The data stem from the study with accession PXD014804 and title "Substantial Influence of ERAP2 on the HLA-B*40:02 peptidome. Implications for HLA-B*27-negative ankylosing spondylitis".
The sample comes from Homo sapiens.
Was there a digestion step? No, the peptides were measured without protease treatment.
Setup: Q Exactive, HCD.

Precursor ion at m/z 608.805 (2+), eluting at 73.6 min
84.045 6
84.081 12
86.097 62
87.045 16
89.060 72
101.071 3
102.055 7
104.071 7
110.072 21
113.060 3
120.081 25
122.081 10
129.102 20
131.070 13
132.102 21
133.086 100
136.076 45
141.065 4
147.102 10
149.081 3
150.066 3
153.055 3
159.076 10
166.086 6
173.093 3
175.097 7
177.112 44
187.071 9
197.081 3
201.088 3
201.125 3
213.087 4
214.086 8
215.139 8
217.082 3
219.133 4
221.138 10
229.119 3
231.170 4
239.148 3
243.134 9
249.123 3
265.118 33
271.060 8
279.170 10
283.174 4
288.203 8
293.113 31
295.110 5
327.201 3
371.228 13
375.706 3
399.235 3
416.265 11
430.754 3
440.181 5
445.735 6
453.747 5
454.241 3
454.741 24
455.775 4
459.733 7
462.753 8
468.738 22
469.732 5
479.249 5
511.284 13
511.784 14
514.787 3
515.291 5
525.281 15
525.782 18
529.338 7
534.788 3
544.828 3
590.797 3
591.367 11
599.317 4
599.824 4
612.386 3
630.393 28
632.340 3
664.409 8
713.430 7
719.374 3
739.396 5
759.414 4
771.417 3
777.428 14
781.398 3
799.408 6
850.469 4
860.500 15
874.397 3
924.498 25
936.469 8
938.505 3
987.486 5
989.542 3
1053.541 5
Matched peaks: 132.102 (y1 +L); 288.203 (y2 +R); 416.265 (y3 +Q); 630.393 (y5 +TI); 777.428 (y6 +M[Oxidation]); 924.498 (y7 +F); 462.753 (y7++); 1053.541 (y8 +E); 293.113 (b2 +YE); 440.181 (b3 +F); 399.235 (y3-NH3); 612.386 (y5-H2O); 713.430 (y6-CH4SO); 759.414 (y6-H2O); 860.500 (y7-CH4SO); 430.754 (y7-CH4SO++); 453.747 (y7-H2O++); 454.241 (y7-NH3++); 989.542 (y8-CH4SO); 265.118 (a2); 84.045 (imm E-H2O); 86.097 (imm L/I); 101.071 (imm Q); 102.055 (imm E); 120.081 (imm F); 136.076 (imm Y)
Best candidate: YEFM[Oxidation]TIQRL
Estimated probability: 0.99
Alternatives: none
Theoretical neutral mass: 1215.5958 Da | Share of listed intensity explained: 34% | Cleavages seen: 7 of 8 | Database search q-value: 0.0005 | Source protein: Coiled-coil domain-containing protein 138 (CCDC138, Q96M89) | Residues: 314-322 | Taxon: Homo sapiens